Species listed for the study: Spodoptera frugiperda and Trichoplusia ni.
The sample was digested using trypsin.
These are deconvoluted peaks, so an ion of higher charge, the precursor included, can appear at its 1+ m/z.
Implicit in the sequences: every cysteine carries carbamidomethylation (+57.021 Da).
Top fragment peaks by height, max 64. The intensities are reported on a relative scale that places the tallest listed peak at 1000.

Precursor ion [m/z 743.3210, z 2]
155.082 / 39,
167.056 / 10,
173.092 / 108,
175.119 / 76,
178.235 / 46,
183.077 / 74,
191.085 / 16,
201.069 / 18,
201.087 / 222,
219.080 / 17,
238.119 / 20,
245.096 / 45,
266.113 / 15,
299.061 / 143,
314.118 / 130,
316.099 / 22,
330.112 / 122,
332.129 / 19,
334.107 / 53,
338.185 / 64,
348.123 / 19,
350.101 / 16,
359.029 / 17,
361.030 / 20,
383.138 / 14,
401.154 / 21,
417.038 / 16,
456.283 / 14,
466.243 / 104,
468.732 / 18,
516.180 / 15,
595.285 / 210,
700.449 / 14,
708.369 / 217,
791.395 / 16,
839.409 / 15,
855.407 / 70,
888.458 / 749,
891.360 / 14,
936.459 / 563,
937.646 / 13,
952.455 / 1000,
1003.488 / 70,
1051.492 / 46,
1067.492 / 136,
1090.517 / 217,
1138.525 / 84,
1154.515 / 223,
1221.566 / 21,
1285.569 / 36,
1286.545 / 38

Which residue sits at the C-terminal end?
R, arginine.

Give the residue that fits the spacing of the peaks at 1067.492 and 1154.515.
With a residue mass of 87.032, serine (S) matches the gap of 87.023.

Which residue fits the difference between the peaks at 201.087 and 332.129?
The step is 131.042; methionine (M) has residue mass 131.040 and matches it.

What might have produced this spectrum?
EAMSDPM[+15.9949]LEQYR (85%); EAM[+15.9949]SDPMLEQYR (10%)
Localization is not certain.

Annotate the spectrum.
175.119 (y1), 338.185 (y2), 466.243 (y3), 595.285 (y4), 708.369 (y5), 855.407 (y6), 952.455 (y7), 1067.492 (y8), 1154.515 (y9), 1285.569 (y10), 201.087 (b2), 332.129 (b3), 891.360 (b8), 888.458 (y7-CH4SO), 1003.488 (y8-CH4SO), 1090.517 (y9-CH4SO), 1221.566 (y10-CH4SO), 183.077 (b2-H2O), 314.118 (b3-H2O), 401.154 (b4-H2O), 516.180 (b5-H2O), 173.092 (a2), 191.085 (int. MS-CO), 201.069 (int. MS-H2O), 219.080 (int. MS), 245.096 (int. PM[+15.9949]), 316.099 (int. MSD-H2O), 334.107 (int. MSD)